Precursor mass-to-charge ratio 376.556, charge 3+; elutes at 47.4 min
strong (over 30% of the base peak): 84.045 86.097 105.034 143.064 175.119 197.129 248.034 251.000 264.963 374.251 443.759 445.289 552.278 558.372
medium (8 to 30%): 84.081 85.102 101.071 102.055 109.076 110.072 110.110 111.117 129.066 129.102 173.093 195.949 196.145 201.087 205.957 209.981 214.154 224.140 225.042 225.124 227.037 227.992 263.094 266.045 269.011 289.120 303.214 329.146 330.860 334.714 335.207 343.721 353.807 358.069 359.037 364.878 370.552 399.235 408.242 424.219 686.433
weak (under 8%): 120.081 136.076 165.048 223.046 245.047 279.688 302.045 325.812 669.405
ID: QLAEQLAAKR
Posterior probability: 99%
Runners-up: nothing close
Elemental formula: C48H86N16O15; Theoretical neutral mass: 1126.6459 Da; Share of listed intensity explained: 50%; Neutral mass: 1126.646 Da; Stretches of unproven order: Q1-L2
Peak annotations: 175.119 -> y1, 303.214 -> y2, 374.251 -> y3, 445.289 -> y4, 558.372 -> y5, 279.688 -> y5^2, 686.433 -> y6, 343.721 -> y6^2, 408.242 -> y7^2, 443.759 -> y8^2, 669.405 -> y6-17, 335.207 -> y6-17^2, 399.235 -> y7-18^2, 224.140 -> b2-18, 225.124 -> b2-17, 424.219 -> b4-18, 552.278 -> b5-18, 101.071 -> a1, 214.154 -> a2, 370.552 -> precursor-18^3, 173.093 -> internal-AE-28, 201.087 -> internal-AE, 329.146 -> internal-AEQ, 84.045 -> imm E-18, 84.081 -> imm K-17, 86.097 -> imm L/I, 102.055 -> imm E

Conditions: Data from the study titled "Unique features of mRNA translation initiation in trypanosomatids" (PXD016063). The study covers Leishmania tarentolae and Trypanosoma cruzi strain CL Brener. The protein sample was treated with trypsin for digestion. The mass spectrometer used for acquisition was Q Exactive.